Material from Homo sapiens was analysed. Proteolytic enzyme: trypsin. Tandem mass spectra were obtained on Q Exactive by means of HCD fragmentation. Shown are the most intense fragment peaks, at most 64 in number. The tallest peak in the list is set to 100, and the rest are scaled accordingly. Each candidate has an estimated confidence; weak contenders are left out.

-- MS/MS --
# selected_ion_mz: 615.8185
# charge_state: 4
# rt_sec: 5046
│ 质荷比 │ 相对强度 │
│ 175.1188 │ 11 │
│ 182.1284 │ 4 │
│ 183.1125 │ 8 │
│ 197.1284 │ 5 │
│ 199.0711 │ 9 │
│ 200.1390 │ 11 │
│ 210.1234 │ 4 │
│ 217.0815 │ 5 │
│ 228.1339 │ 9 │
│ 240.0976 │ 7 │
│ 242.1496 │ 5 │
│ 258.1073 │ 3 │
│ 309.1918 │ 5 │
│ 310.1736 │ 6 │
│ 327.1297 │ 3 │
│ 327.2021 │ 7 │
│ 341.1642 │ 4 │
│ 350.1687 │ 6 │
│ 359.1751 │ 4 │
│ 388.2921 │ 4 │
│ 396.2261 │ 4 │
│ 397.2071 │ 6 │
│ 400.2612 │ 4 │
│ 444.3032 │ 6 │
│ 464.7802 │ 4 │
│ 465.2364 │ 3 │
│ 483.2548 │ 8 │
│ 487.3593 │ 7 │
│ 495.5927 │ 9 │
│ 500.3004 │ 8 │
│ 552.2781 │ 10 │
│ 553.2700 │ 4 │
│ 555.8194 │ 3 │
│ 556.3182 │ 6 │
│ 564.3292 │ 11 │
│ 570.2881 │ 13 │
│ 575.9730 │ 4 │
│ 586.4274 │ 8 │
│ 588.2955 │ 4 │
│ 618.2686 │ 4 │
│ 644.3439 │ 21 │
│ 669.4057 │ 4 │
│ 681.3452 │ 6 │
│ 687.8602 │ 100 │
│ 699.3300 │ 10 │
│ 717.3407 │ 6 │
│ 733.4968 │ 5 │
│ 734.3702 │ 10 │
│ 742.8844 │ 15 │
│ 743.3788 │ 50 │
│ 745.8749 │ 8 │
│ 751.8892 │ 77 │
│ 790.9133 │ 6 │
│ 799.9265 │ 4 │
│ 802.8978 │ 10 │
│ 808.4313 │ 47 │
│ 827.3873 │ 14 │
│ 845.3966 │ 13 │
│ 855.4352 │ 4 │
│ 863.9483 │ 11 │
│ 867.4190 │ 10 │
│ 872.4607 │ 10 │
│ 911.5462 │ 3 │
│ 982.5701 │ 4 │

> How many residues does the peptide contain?
21 residues long.

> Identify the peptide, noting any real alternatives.
1. QVVSSSEQLQSC[+57.0215]QAEIIELRR: 0.99

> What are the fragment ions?
y1 +R	175.1188
y3 +LR	444.3032
y6 2+ +IIE	400.2612
y7 2+ +E	464.7802
y8 2+ +A	500.3004
y9 2+ +Q	564.3292
y10 2+ +C[+57.0215]	644.3439
y11 2+ +S	687.8602
y12 2+ +Q	751.8892
y13 2+ +L	808.4313
y14 2+ +Q	872.4607
b2 +QV	228.1339
b3 +V	327.2021
b6 +SSS	588.2955
b7 +E	717.3407
b8 +Q	845.3966
y4-NH3	556.3182
y5-NH3	669.4057
y8-NH3	982.5701
y9-NH3 2+	555.8194
y12-H2O 2+	742.8844
y12-NH3 2+	743.3788
y14-NH3 2+	863.9483
b2-H2O	210.1234
b3-H2O	309.1918
b3-NH3	310.1736
b4-H2O	396.2261
b4-NH3	397.2071
b5-H2O	483.2548
b6-H2O	570.2881
b7-H2O	699.3300
b8-H2O	827.3873
a2	200.1390
SE-H2O internal	199.0711
SE internal	217.0815
EQ-H2O internal	240.0976
QL internal	242.1496
EQ internal	258.1073

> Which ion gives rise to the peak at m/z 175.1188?
m/z: 175.1188 | Ion: y1 | Description: the last residue (R), charge 1+

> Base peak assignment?
For m/z 687.8602, the assignment is y11 2+: the last 11 residues (SCQAEIIELRR), charge 2+.

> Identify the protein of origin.
Keratin, type I cuticular Ha4 (KRT34, O76011), residues 257 to 277; number of other genes with the same peptide: 1.